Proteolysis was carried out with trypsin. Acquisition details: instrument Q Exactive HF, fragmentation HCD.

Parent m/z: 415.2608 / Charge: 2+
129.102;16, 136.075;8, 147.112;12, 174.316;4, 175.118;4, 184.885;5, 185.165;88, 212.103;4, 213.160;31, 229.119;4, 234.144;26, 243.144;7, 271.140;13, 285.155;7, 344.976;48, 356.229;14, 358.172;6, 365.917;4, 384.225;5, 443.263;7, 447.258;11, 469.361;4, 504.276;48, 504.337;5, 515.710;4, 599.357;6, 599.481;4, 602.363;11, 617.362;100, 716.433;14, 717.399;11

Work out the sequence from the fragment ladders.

Charge 2+ and m/z 415.2608 put the neutral mass of the precursor at 828.507 Da.

Stepping through the y ions from the C-terminus, beginning from water plus a proton (19.018):
y1 147.112: +128.094 = K
y2 234.144: +87.032 = S
y 447.258: +213.114 = a gap (could be G + R, or N + V, in either order)
y 504.276: +57.018 = G
y 617.362: +113.086 = L/I
y 716.433: +99.071 = V
The last y ion falls 113.08 short of MH+, which corresponds to L/I

Reading, N- to C-terminus: LVLG<213.114>SK (unresolved stretches are given as masses). Leu and Ile weigh the same, so both are written L.

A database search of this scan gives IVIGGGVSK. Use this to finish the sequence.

Gap 213.114 -> GGV (213.111)
Calculated mass 828.507 Da; observed 828.507 Da.

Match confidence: very strong, 99%
Fragment annotation: 129.102 is y1-H2O | 147.112 is y1 | 185.165 is a2 | 213.160 is b2 | 234.144 is y2 | 271.140 is GGGV internal | 285.155 is IGGG internal | 447.258 is y5 | 504.276 is y6 | 599.357 is y7-H2O | 617.362 is y7 | 716.433 is y8